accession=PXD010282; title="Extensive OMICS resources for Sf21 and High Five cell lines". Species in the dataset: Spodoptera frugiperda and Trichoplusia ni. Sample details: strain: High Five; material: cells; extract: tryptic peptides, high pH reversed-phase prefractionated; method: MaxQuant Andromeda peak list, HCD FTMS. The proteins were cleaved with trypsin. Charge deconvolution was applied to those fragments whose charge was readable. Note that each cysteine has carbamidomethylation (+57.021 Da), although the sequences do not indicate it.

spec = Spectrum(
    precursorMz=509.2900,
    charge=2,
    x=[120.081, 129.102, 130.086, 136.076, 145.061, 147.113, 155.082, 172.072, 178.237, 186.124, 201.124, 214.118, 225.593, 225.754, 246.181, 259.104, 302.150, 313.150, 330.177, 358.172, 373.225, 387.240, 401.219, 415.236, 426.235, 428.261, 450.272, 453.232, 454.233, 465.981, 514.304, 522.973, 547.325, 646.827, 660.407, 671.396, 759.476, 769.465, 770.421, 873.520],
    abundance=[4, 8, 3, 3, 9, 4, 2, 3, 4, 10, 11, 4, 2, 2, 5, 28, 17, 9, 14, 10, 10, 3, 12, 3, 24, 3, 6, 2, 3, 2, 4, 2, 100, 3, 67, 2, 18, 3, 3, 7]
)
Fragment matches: 147.113: y(1) +K | 246.181: y(2) +V | 450.272: y(4) +GF | 547.325: y(5) +P | 660.407: y(6) +L | 759.476: y(7) +V | 873.520: y(8) +N | 145.061: b(2) +SG | 259.104: b(3) +N | 358.172: b(4) +V | 129.102: y(1)-H2O | 130.086: y(1)-NH3 | 454.233: b(5)-NH3 | 330.177: a(4) | 155.082: internal PG | 172.072: internal GN | 186.124: internal NV-CO | 214.118: internal NV | 302.150: internal PGF | 401.219: internal PGFV | 415.236: internal LPGF | 120.081: imm(F)
Sequences that fit:
1. SGNVLPGFVK (prob. 99%)
Modifications: none; Elemental formula: C47H76N12O13; Precursor mass error: -0.0 ppm; Share of listed intensity explained: 79%; Backbone bonds with an ion: 7 of 9; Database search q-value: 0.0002; Source protein: G patch domain-containing protein 1 homolog (LOC113494288, A0A7E5VJJ0); Location: 324-333; Neutral mass: 1016.565 Da